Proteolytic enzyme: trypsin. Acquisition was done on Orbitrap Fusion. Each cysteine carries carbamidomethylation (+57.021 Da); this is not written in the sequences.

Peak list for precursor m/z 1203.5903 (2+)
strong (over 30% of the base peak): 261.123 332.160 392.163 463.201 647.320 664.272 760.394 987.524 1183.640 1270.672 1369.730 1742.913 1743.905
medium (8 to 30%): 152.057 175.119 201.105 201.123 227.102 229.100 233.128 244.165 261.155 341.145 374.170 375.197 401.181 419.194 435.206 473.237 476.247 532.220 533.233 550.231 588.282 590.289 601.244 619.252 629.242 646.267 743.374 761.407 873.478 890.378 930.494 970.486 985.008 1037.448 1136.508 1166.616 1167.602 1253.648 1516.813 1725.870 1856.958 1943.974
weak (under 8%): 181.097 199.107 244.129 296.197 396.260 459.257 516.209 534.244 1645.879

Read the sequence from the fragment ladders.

The precursor has m/z 1203.5903 and charge 2+, which gives a neutral mass of 2405.166 Da.

Take water plus a proton (19.018) as the start and read the y series from the C-terminus:
y2 261.155: +242.137 = a gap consistent with E + L/I, or K + N
y3 375.197: +114.042 = N
y4 476.247: +101.050 = T
y5 590.289: +114.042 = N
y6 647.320: +57.031 = G
y7 760.394: +113.074 = L/I
y8 873.478: +113.084 = L/I
y9 930.494: +57.016 = G
y10 987.524: +57.030 = G
y12 1183.640: +196.116 = a gap consistent with P + V
y13 1270.672: +87.032 = S
y14 1369.730: +99.058 = V
y15 1516.813: +147.083 = F
y17 1742.913: +226.100 = a gap consistent with E + P
y18 1856.958: +114.045 = N
y19 1943.974: +87.016 = S
Step from the final y ion to the whole peptide (MH+): 462.20 = an unassigned stretch

b series, read from the N-terminus, starting from a proton (1.007):
b2 229.100: +228.093 = a gap consistent with D + L/I, or E + V, or M + P, or N + N
b3 392.163: +163.063 = Y
b4 463.201: +71.038 = A
b5 550.231: +87.030 = S
b6 664.272: +114.041 = N
b8 890.378: +226.106 = a gap consistent with E + P
b9 1037.448: +147.070 = F
b10 1136.508: +99.060 = V

Result: [228.093]YASN[226.106]FVS[196.116]GGLLGNTN[242.137], incomplete where a mass is shown. L = Leu or Ile.

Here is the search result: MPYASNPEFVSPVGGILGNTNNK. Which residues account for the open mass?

- MP: calculated 228.093, observed 228.093
- PE: calculated 226.095, observed 226.106
- PV: calculated 196.121, observed 196.116
- NK: calculated 242.138, observed 242.137
Its calculated mass is 2405.169 Da, and the precursor gives 2405.166.

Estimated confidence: 99%
Peak labels:
y2 +NK 261.155
y3 +N 375.197
y4 +T 476.247
y5 +N 590.289
y6 +G 647.320
y7 +L 760.394
y8 +I 873.478
y9 +G 930.494
y10 +G 987.524
y12 +PV 1183.640
y13 +S 1270.672
y14 +V 1369.730
y15 +F 1516.813
y16 +E 1645.879
y17 +P 1742.913
y18 +N 1856.958
y19 +S 1943.974
b2 +MP 229.100
b3 +Y 392.163
b4 +A 463.201
b5 +S 550.231
b6 +N 664.272
b8 +PE 890.378
b9 +F 1037.448
b10 +V 1136.508
y2-NH3 244.129
y7-NH3 743.374
y10-NH3 970.486
y12-NH3 1166.616
y13-NH3 1253.648
y17-NH3 1725.870
b5-H2O 532.220
b6-H2O 646.267
a2 201.105
a4 435.206
int. PE-CO 199.107
int. PE 227.102
int. PY-CO 233.128
int. PY 261.123
int. PYA 332.160
int. NPE 341.145
int. PEF 374.170
int. PYAS 419.194
int. PEFV 473.237
int. PYASN 533.233
y17 iso1 1743.905